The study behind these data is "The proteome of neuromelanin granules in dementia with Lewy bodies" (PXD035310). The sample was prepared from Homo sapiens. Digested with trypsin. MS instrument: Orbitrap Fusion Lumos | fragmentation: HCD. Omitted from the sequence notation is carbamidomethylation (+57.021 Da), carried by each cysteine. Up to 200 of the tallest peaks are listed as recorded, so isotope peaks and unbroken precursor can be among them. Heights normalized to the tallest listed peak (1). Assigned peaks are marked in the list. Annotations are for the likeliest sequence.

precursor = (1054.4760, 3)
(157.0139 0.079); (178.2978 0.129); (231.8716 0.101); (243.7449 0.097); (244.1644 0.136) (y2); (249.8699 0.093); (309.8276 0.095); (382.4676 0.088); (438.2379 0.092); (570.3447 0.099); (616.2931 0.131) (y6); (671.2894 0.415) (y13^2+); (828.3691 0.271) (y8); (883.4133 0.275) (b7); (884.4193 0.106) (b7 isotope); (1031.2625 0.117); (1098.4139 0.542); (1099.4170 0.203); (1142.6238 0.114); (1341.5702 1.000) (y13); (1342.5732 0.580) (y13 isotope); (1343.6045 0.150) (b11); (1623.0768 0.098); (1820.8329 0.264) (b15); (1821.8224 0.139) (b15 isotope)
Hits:
  SKIEDYFPEYANYTVPEDATPDAGEDPK: low, 60%
  other: low, 40%
Neutral mass: 3160.406 Da